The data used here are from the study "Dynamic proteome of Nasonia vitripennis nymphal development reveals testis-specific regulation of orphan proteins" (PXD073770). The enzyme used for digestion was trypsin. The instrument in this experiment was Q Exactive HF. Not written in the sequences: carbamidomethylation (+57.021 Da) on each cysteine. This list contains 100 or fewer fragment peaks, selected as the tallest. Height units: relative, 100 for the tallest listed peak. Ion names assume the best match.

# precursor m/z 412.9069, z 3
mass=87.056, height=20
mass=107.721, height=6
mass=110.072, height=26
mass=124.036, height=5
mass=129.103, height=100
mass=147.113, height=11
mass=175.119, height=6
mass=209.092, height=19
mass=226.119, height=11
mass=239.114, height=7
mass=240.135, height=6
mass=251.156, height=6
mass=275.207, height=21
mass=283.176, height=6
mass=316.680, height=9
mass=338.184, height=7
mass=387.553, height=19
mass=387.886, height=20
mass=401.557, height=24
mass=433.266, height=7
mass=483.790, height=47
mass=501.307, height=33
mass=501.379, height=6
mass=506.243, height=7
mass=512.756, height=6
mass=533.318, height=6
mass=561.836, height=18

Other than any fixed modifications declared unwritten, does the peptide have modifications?
Modifications to report: none.

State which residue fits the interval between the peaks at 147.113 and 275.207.
The match is lysine (K): gap 128.094, residue mass 128.095.

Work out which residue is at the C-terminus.
Lysine, K.

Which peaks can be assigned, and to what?
87.056,a1
110.072,imm H
129.103,y1-H2O
147.113,y1
239.114,internal-TH
251.156,y4++
275.207,y2
338.184,internal-VTH
433.266,y7++
483.790,y8++
501.307,y4
533.318,y9++
561.836,y10++

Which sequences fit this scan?
NGVTHVKPEKK
Certainty: secure, 99%
Not ruled out: none close

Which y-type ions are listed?
y1, y2, y4, y7, y8, y9 and y10.

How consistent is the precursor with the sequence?
m/z (calc) = 412.9068; error = +0.2 ppm.

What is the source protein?
Ferric-chelate reductase 1 homolog (A0A7M7H6F7), residues 117 to 127; it is shared, with other genes numbering 2.